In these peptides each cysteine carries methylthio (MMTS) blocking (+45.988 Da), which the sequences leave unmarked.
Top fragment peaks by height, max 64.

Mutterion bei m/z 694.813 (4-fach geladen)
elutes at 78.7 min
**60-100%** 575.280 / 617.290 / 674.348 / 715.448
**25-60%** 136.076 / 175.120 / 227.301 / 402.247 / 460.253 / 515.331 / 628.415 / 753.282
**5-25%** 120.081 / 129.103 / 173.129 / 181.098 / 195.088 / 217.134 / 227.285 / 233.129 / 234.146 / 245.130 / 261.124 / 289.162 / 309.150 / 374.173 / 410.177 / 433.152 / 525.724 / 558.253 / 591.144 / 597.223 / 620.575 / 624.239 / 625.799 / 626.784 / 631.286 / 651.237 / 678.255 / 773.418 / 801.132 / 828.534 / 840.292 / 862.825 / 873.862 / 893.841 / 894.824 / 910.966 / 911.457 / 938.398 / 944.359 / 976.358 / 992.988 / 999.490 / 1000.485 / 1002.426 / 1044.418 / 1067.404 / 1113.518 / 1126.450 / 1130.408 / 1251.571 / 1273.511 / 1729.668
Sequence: GHGENEEPFEFKTDEEQVVDGLDR
Confidence: 99%
Share of listed intensity explained: 32%
Bond coverage: 12 of 23
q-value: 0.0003
Stretches of unproven order: G1-H2, G3-E6, P8-E10, K12-E15, G21-D23
Peaks accounted for: 175.12 is y1 +R; 460.25 is y4 +GLD; 575.28 is y5 +D; 674.35 is y6 +V; 773.42 is y7 +V; 195.09 is b2 +GH; 624.24 is b6; 753.28 is b7 +E; 1126.45 is b10 +PFE; 1273.51 is b11 +F; 873.86 is b15²⁺; 938.40 is b16²⁺ +E; 1002.43 is b17²⁺ +Q; 558.25 is y5-NH3; 374.17 is int(EPF); 120.08 is imm. F

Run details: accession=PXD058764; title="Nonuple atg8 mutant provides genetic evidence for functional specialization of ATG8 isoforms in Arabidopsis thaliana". The sample comes from Arabidopsis thaliana. The study tests whether the nine ATG8 isoforms of Arabidopsis thaliana have specialised functions, using a nonuple atg8 mutant complemented with single isoforms. Proximity labelling proteomics (TurboID fused to ATG8A or ATG8H, with TurboID alone as control) in seedlings under nitrogen starvation or control medium identifies isoform-specific interactors. Experimental condition: strain: Col-0; material: seedlings, 7-day-old; extract: streptavidin pull-down of biotinylated proteins, on-bead trypsin digest. The peptides come from proteins digested with trypsin. Note that the data were acquired on Orbitrap Exploris 480 with HCD fragmentation.